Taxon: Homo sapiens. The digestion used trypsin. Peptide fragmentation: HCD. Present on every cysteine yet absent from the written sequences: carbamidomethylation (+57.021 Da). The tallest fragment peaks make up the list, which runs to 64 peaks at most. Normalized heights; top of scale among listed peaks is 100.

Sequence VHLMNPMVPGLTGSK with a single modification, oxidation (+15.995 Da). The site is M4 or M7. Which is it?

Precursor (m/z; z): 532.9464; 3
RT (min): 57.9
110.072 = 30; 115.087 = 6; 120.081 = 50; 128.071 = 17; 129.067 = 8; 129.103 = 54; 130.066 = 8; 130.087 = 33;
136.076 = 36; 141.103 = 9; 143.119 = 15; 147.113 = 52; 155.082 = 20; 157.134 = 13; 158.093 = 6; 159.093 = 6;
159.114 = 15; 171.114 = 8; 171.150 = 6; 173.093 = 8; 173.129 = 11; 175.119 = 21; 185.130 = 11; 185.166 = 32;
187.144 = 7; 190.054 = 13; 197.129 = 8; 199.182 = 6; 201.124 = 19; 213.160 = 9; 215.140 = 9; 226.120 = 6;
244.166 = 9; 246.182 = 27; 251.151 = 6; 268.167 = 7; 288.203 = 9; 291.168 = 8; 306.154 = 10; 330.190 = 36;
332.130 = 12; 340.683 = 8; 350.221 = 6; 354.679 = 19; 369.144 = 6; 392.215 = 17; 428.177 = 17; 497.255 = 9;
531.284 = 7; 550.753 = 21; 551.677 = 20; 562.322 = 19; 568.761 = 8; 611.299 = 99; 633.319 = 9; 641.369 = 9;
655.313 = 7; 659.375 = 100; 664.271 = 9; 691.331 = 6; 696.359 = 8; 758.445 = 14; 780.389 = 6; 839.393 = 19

When tested against b5^2 at 306.154, b6^2 at 354.679 and b5 at 611.299, the placement at M4 holds and the placement at M7 does not. The modified residue is M4: VHLM[+15.9949]NPMVPGLTGSK.

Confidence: confident, 98%
Peak assignments:
- 147.113: y1
- 291.168: y3
- 392.215: y4
- 562.322: y6
- 659.375: y7
- 330.190: y7^2
- 758.445: y8
- 350.221: b3
- 497.255: b4
- 611.299: b5
- 306.154: b5^2
- 354.679: b6^2
- 839.393: b7
- 129.103: y1-18
- 130.087: y1-17
- 641.369: y7-18
- 691.331: b6-17
- 143.119: GL-28 internal
- 155.082: PG internal
- 171.114: GL internal
- 187.144: LT-28 internal
- 197.129: VP internal
- 215.140: LT internal
- 251.151: HL internal
- 268.167: PGL internal
- 110.072: immonium H